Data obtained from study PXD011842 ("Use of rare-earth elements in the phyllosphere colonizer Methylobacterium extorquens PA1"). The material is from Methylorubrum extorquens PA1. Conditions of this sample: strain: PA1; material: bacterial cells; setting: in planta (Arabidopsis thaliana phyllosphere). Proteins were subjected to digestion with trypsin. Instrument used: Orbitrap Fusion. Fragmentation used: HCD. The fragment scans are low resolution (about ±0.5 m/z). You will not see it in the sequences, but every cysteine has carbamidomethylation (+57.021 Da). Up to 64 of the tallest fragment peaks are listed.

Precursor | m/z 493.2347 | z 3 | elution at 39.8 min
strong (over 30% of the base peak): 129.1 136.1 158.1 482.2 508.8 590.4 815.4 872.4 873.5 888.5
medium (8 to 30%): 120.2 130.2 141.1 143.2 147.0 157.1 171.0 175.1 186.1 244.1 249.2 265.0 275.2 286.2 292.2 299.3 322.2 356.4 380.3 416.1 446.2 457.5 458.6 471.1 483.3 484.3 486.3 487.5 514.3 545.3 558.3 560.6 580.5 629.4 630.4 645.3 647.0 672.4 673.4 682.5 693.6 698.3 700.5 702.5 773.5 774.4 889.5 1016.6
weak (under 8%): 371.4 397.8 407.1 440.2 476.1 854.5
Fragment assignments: y1+ +R = 175.1, y2+ +F = 322.2, y3+ +C = 482.2, y4+ +Y = 645.3, y5+ +G = 702.5, y6+ +A = 773.5, y7+ +D = 888.5, y8+ +K = 1016.6, y8++ = 508.8, y10++ +IY = 647.0, y11++ +A = 682.5, b3+ +NAI = 299.3, a2+ = 158.1, b5+ or y9++ = 590.4, precursor-H2O+++ = 487.5, Imm-F = 120.2, Imm-Y = 136.1, y6+ 13C = 774.4, y7+ 13C = 889.5
ID: NAIYKDAGYCFR [near certain]
Elemental formula: C66H96N18O19S
Calculated monoisotopic mass: 1476.6820 Da
Precursor mass error: +0.2 ppm
Matched intensity: 36%
Bonds covered: 11 of 11
Observed mass: 1476.682 Da
Residues whose order the peaks leave open: none